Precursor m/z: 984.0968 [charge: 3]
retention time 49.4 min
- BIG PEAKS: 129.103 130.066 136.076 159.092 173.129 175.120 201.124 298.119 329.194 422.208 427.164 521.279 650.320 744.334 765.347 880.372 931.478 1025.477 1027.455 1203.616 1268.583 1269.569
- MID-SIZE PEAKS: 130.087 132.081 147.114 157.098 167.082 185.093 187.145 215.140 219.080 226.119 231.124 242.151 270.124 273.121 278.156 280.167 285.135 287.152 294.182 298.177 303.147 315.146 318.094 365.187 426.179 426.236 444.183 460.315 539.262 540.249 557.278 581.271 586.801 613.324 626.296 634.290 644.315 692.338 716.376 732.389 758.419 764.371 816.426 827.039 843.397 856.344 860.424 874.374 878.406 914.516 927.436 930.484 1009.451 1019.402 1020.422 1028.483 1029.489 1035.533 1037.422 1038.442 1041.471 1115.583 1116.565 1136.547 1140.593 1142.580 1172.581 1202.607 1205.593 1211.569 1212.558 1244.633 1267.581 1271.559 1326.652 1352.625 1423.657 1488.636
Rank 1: QWEISDDYPSLQAM[+15.9949]GWFN[+0.9840]N[+0.9840]EVGSMK
Assignment confidence: 0.85
Other contenders: QWEISDDYPSLQAM[+15.9949]GWFNN[+0.9840]EVGSMK selected as M+1 (prob. 0.05)
The extra dalton could be deamidation or an isotope peak.
PTMs: oxidation on M14, deamidation on N18 and deamidation on N19 | Calculated monoisotopic mass: 2949.2473 Da | Matched intensity: 41% | Bonds covered: 16 of 24 | From protein: Beta-crystallin A3 (CRYBA1, P05813) | Measured neutral mass: 2949.269 Da | Residues the ladder does not order: Q1-W2, P9-Q12, A13-W16
Assignments, assuming the first: imm. Y at 136.076, imm. W at 159.092, y4 at 422.208, y1-18 at 129.103, y9 at 1027.455, b2-17 at 298.119, y5 at 521.279, b3-17 at 427.164, y7 at 765.347, y8 at 880.372, y6 at 650.320, b3 at 444.183, internal PSLQ at 426.236, b8 at 1037.422, b3-18 at 426.179, y1 at 147.114, b7-18 at 856.344, b8-18 at 1019.402, b2 at 315.146, y1-17 at 130.087, y2 at 278.156, a2 at 287.152, b4-17 at 540.249, internal PSL-18 at 280.167, y3 at 365.187, internal PSL at 298.177, b7 at 874.374, b5-18 at 626.296, b4-18 at 539.262, b4 at 557.278, b5 at 644.315, y13 at 1488.636, internal SDD at 318.094

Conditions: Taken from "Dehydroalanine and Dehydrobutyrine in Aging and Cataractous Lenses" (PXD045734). Species of origin: Homo sapiens. Experimental condition: material: lens fiber cells; extract: urea-insoluble fraction; lens region: inner nucleus. The protein sample was treated with trypsin for digestion. Acquisition details: instrument Q Exactive, fragmentation HCD.